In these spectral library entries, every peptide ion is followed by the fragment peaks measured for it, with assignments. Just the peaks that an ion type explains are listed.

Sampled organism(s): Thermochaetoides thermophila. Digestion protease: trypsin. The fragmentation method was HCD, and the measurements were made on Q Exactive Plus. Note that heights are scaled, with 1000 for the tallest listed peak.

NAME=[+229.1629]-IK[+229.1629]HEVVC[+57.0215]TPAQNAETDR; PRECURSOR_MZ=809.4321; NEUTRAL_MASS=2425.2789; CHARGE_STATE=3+
#m/e | rel. int. | label
169.0964 | 42 | int(PA)
175.1185 | 310 | y1
230.1694 | 314 | tag ion
315.2582 | 45 | a1
343.2527 | 43 | b1
350.7589 | 61 | b2++
391.1913 | 87 | y3
419.2872 | 176 | b3++
483.8091 | 966 | b4++
501.2338 | 98 | y9++
533.3433 | 772 | b5++
582.8776 | 606 | b6++
591.2703 | 62 | y5
662.8918 | 457 | b7++
688.2880 | 41 | y6-NH3
700.5098 | 63 | b2
704.4108 | 375 | b8-H2O++
705.3109 | 109 | y6
713.4167 | 184 | b8++
797.4622 | 69 | b10++
803.4261 | 184 | parent-H2O+++
816.3508 | 48 | y7-NH3
833.3734 | 125 | y7
837.5706 | 59 | b3
861.4914 | 41 | b11++
861.9944 | 49 | b11++ isotope
904.4119 | 149 | y8
954.0243 | 42 | b13++
966.6111 | 74 | b4
983.4577 | 40 | y9-H2O
984.4327 | 42 | y9-NH3
1001.4622 | 1000 | y9
1042.5219 | 124 | y16++
1065.6803 | 64 | b5
1102.5109 | 227 | y10
1126.5842 | 178 | b16++
1164.7566 | 72 | b6
1245.5120 | 46 | y11-NH3
1262.5402 | 442 | y11
1361.6104 | 308 | y12
1589.7185 | 57 | y14
How sure: 0.99

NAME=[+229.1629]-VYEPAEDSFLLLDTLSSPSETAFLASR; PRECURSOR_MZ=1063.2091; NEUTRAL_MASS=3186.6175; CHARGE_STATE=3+
#m/e | rel. int. | label
120.0805 | 567 | immonium F
175.1184 | 75 | y1
199.1799 | 54 | int(LL-CO)
217.0808 | 42 | int(DT)
227.1750 | 48 | int(LL)
230.1694 | 51 | tag ion
245.0759 | 37 | int(ED)
261.1588 | 23 | int(FL)
262.1504 | 57 | y2
298.1390 | 34 | int(EPA)
312.1535 | 97 | int(LDT-H2O)
329.2382 | 40 | b1
330.1645 | 49 | int(LDT)
333.1869 | 82 | y3
342.2021 | 35 | int(LLD)
413.1657 | 60 | int(PAED)
446.2702 | 44 | y4
492.3012 | 44 | b2
593.3435 | 69 | y5
621.3431 | 382 | b3
664.3767 | 36 | y6
765.4245 | 107 | y7
789.4324 | 321 | b5
894.4607 | 36 | y8
918.4745 | 143 | b6
981.4926 | 64 | y9
1033.5010 | 181 | b7
1060.5417 | 42 | y10-H2O
1061.5292 | 34 | y10-NH3
1078.5497 | 1000 | y10
1102.5225 | 635 | b8-H2O
1120.5339 | 324 | b8
1147.5645 | 24 | y11-H2O
1148.5696 | 27 | y11-H2O isotope
1165.5807 | 651 | y11
1234.6022 | 83 | y12-H2O
1249.5834 | 81 | b9-H2O
1252.6145 | 883 | y12
1267.6006 | 457 | b9
1365.7030 | 159 | y13
1380.6840 | 320 | b10
1466.7491 | 101 | y14
1493.7665 | 116 | b11
1564.7573 | 44 | y15-NH3
1581.7720 | 137 | y15
1606.8549 | 26 | b12
1694.8535 | 39 | y16
How sure: 0.99

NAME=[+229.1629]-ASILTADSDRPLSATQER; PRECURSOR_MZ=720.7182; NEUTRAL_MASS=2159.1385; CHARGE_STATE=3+
#m/e | rel. int. | label
101.0704 | 36 | immonium Q
112.0864 | 52 | immonium R-NH3
157.1076 | 33 | y1-H2O
158.0917 | 51 | y1-NH3
175.1184 | 404 | y1
230.1121 | 42 | int(TQ)
230.1695 | 358 | tag ion
273.2116 | 90 | a1
287.1341 | 38 | y2-NH3
301.2059 | 165 | b1
359.1657 | 33 | int(SDR)
388.2380 | 139 | b2
451.2402 | 40 | y8++
473.3269 | 57 | a3
501.3226 | 253 | b3
520.2846 | 34 | y9-H2O++
520.7782 | 65 | y9-NH3++
529.2894 | 523 | y9++
533.2650 | 42 | y4
604.3022 | 53 | y5
614.4065 | 226 | b4
630.3174 | 1000 | y11++
670.3533 | 36 | b11-NH3++
691.3325 | 170 | y6
714.7153 | 282 | parent-H2O+++
715.4530 | 109 | b5
735.4067 | 72 | b12++
768.4749 | 33 | b6-H2O
770.4202 | 50 | b13-NH3++
773.8804 | 38 | y14++
774.3771 | 41 | y14++ isotope
778.9241 | 58 | b13++
786.4862 | 92 | b6
804.4181 | 59 | y7
814.4453 | 138 | b14++
830.4169 | 86 | y15++
855.9634 | 88 | b15-H2O++
864.9696 | 69 | b15++
865.4680 | 108 | b15++ isotope
883.4597 | 52 | y8-H2O
884.4438 | 50 | y8-NH3
886.9567 | 57 | y16++
887.4633 | 71 | y16++ isotope
901.4780 | 541 | y8
928.9972 | 140 | b16++
930.4758 | 225 | y17++
993.5166 | 382 | b17++
1040.5389 | 40 | y9-NH3
1057.5657 | 40 | y9
1103.5781 | 176 | b9
How sure: 0.99

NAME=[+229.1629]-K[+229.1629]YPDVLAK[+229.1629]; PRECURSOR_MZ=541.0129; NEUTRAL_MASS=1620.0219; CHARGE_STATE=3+
#m/e | rel. int. | label
136.0755 | 30 | immonium Y
213.0864 | 19 | int(PD)
230.1698 | 255 | tag ion
294.2168 | 75 | b1++
375.7483 | 164 | b2++
376.2746 | 411 | y1
447.3120 | 244 | y2
481.7882 | 1000 | b4++
531.3227 | 150 | b5++
535.0117 | 38 | parent-H2O+++
543.3680 | 28 | y3-NH3
560.3955 | 199 | y3
587.4261 | 54 | b1
587.8645 | 147 | b6++
623.3840 | 68 | b7++
659.4647 | 440 | y4
722.4955 | 22 | a2
733.4584 | 771 | b2-NH3
750.4912 | 44 | b2
774.4933 | 50 | y5
871.5444 | 192 | y6
962.5711 | 57 | b4
1034.6088 | 60 | y7
1061.6357 | 23 | b5
1174.7278 | 28 | b6
1245.7645 | 20 | b7
How sure: 0.99

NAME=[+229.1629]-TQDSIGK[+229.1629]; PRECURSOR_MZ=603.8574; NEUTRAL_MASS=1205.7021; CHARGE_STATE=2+
#m/e | rel. int. | label
230.1697 | 730 | tag ion
303.2222 | 86 | a1
331.2170 | 294 | b1
376.2747 | 156 | y1
431.2807 | 42 | a2
433.2961 | 471 | y2
441.2650 | 38 | b2-H2O
459.2754 | 184 | b2
546.3806 | 161 | y3
556.2941 | 17 | b3-H2O
574.3025 | 994 | b3
594.8529 | 371 | parent-H2O++
633.4122 | 1000 | y4
661.3345 | 259 | b4
746.4242 | 121 | a5
748.4391 | 245 | y5
756.4068 | 26 | b5-H2O
774.4193 | 242 | b5
831.4410 | 120 | b6
858.4924 | 31 | y6-H2O
859.4728 | 57 | y6-NH3
876.4984 | 305 | y6
How sure: 0.99

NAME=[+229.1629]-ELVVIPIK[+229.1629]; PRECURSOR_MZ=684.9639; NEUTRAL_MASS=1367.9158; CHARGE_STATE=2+
#m/e | rel. int. | label
230.1696 | 285 | tag ion
312.2256 | 12 | int(LVV)
331.2164 | 63 | a1
359.2117 | 251 | b1
376.2745 | 358 | y1
444.2995 | 82 | a2
472.2955 | 279 | b2
489.3587 | 33 | y2
543.3705 | 69 | a3
568.3992 | 14 | y3-H2O
571.3640 | 425 | b3
586.4111 | 1000 | y3
642.4370 | 38 | a4
670.4324 | 617 | b4
675.9571 | 25 | parent-H2O++
699.4951 | 251 | y4
755.5200 | 31 | a5
783.5162 | 538 | b5
798.5637 | 213 | y5
897.6324 | 118 | y6
993.6517 | 35 | b7
1010.7161 | 85 | y7
How sure: 0.99